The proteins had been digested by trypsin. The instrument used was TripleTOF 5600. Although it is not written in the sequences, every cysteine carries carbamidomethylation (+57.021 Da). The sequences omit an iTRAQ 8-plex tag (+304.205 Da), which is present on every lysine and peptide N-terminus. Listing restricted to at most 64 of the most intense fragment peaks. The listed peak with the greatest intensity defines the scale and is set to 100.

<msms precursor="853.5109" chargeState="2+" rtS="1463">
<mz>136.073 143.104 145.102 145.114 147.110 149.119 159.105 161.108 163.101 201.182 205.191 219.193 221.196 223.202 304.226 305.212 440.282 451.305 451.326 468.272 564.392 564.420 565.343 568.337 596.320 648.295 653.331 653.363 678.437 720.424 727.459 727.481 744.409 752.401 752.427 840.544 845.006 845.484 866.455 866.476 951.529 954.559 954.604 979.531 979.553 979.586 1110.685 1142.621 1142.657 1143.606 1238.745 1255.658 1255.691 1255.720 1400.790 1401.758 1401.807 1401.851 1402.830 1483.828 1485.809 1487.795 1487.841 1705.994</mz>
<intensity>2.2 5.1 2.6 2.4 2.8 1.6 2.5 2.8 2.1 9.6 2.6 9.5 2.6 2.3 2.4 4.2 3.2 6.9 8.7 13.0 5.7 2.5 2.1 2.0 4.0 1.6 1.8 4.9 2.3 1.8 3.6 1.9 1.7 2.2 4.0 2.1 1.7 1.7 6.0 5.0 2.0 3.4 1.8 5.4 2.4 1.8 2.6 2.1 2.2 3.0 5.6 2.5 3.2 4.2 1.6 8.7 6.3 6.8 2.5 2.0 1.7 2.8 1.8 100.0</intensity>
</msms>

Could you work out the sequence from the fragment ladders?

Precursor (2+) at m/z 853.5109: neutral mass 1705.007 Da.

y ladder (C-terminus first), start = water + proton (19.018):
y1 451.326: +432.308 = K(+304.21)
y2 564.392: +113.066 = L/I
y3 727.459: +163.067 = Y
y4 840.544: +113.085 = L/I
y5 954.604: +114.060 = N
y7 1110.685: +156.081 = tentatively G + V, order unknown
y8 1238.745: +128.060 = Q
Gap from the last y ion to MH+: 467.27 = Y with the terminal +304.21

Take a proton (1.007) as the start and read the b series from the N-terminus:
b1 468.272: +467.265 = Y with the terminal +304.21
b3 653.363: +185.091 = tentatively A + N, or G + Q, order unknown
b4 752.427: +99.064 = V
b5 866.476: +114.049 = N
b6 979.553: +113.077 = L/I
b7 1142.621: +163.068 = Y
b8 1255.691: +113.070 = L/I
Remaining mass between the last b ion and MH+ - H2O: 432.31 = K(+304.21)

Joining the ladders at b 653.363 and y 1110.685: 57.03 = G

For the matched peptide, YQGVNLYLK, the calculated mass is 1705.002 Da. The mass differences alone cannot distinguish L from I.

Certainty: 0.99
Assignments: 136.07 (imm. Y); 305.21 (whole tag); 440.28 (a1); 451.33 (y1); 468.27 (b1); 564.39 (y2); 568.34 (a2); 653.36 (b3); 727.46 (y3); 752.43 (b4); 840.54 (y4); 845.01 (p-NH3^2); 866.48 (b5); 954.60 (y5); 979.55 (b6); 1110.69 (y7); 1142.62 (b7); 1238.75 (y8); 1255.69 (b8)